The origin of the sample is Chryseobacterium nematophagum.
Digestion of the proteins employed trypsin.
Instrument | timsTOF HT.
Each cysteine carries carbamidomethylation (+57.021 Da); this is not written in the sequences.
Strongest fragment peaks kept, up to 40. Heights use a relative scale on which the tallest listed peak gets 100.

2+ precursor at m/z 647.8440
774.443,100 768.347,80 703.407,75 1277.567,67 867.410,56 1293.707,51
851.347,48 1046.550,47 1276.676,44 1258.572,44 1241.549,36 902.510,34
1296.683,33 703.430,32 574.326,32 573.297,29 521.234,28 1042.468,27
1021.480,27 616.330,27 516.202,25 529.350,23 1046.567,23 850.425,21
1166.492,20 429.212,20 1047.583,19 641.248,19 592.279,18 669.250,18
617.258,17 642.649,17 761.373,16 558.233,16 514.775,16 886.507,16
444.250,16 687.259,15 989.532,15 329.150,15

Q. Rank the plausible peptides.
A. FTGSQASSLIQR (confidence 99%)

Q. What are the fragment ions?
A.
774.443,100 [y7+] 768.347,80 [?] 703.407,75 [y6+] 1277.567,67 [?] 867.410,56 [?] 1293.707,51 [?]
851.347,48 [?] 1046.550,47 [?] 1276.676,44 [?] 1258.572,44 [?] 1241.549,36 [?] 902.510,34 [y8+]
1296.683,33 [?] 703.430,32 [?] 574.326,32 [?] 573.297,29 [?] 521.234,28 [b5+] 1042.468,27 [?]
1021.480,27 [?] 616.330,27 [?] 516.202,25 [?] 529.350,23 [y4+] 1046.567,23 [y10+] 850.425,21 [?]
1166.492,20 [?] 429.212,20 [?] 1047.583,19 [?] 641.248,19 [?] 592.279,18 [b6+] 669.250,18 [?]
617.258,17 [?] 642.649,17 [?] 761.373,16 [?] 558.233,16 [?] 514.775,16 [y10-H2O++] 886.507,16 [?]
444.250,16 [?] 687.259,15 [?] 989.532,15 [y9+] 329.150,15 [?]